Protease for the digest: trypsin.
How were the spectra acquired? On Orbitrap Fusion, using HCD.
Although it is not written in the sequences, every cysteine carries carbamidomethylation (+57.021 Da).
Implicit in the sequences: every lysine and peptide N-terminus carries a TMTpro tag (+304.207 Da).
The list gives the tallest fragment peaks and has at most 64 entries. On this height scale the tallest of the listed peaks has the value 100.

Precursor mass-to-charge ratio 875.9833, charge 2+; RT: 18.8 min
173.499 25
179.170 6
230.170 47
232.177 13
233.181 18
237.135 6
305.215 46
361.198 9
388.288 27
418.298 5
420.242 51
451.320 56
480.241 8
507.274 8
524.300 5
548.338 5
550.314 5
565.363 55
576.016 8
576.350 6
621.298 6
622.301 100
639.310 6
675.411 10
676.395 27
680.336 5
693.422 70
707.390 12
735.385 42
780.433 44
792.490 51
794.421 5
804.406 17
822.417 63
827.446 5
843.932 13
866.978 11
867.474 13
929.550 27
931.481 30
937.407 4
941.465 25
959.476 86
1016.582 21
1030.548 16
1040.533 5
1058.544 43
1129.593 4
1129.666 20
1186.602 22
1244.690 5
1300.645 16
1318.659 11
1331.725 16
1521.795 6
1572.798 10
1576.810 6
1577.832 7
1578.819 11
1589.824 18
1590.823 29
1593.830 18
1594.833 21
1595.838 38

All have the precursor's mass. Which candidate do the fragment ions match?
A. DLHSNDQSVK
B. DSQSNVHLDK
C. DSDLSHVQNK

The answer is C.

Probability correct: 99%
Matched peaks: internal HV = 237.135 | whole tag = 305.215 | b(1) = 420.242 | y(1) = 451.320 | b(6) 2+ = 480.241 | b(2) = 507.274 | y(2)-NH3 = 548.338 | y(2) = 565.363 | b(3) = 622.301 | y(3)-H2O = 675.411 | y(3)-NH3 = 676.395 | y(3) = 693.422 | a(4) = 707.390 | b(4) = 735.385 | y(4) = 792.490 | a(5) = 794.421 | b(5)-H2O = 804.406 | b(5) = 822.417 | p-H2O 2+ = 866.978 | p-NH3 2+ = 867.474 | y(5) = 929.550 | a(6) = 931.481 | b(6)-H2O = 941.465 | b(6) = 959.476 | y(6) = 1016.582 | a(7) = 1030.548 | b(7)-H2O = 1040.533 | b(7) = 1058.544 | y(7) = 1129.666 | b(8) = 1186.602 | y(8) = 1244.690 | b(9) = 1300.645 | y(9) = 1331.725